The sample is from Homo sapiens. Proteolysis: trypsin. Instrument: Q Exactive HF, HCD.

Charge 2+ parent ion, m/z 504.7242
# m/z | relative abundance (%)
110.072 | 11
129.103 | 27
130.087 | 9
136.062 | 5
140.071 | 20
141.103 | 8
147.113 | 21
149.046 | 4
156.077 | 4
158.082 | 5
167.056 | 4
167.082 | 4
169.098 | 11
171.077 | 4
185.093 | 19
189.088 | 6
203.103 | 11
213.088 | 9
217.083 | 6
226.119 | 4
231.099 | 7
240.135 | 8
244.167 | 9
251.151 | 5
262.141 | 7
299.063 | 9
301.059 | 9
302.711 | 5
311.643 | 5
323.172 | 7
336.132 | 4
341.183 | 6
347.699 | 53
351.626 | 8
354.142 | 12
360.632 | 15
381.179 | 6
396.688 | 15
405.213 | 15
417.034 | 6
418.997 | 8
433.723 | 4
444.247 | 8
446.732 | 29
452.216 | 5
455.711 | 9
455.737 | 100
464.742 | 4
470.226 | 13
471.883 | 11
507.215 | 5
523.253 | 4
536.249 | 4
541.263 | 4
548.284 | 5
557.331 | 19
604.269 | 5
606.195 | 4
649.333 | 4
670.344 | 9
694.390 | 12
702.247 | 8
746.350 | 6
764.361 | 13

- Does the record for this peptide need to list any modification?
  Yes, this peptide carries phosphorylation on S5.

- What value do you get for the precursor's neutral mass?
  In daltons, 1007.434, from (m/z − 1.00728) × 2.

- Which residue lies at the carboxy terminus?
  Lysine [K].

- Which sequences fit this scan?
  TDHLS[+79.9663]LDK
Match confidence: 99%

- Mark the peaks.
  147.11: y1; 262.14: y2; 396.69: y6++; 217.08: b2; 354.14: b3; 129.10: y1-H2O; 130.09: y1-NH3; 444.25: y4-H3PO4; 557.33: y5-H3PO4; 694.39: y6-H3PO4; 347.70: y6-H3PO4++; 405.21: y7-H3PO4++; 336.13: b3-H2O; 536.25: b5-H3PO4; 649.33: b6-H3PO4; 764.36: b7-H3PO4; 189.09: a2; 455.74: prec-H3PO4++; 251.15: internal-HL; 110.07: imm. H

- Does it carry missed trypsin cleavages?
  No, none.

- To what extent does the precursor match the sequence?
  Against the calculated m/z of 504.7235, the error is +1.3 ppm.

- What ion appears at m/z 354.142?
  The peak at m/z 354.142 comes from b3, that is, the first 3 residues (TDH), charge 1+.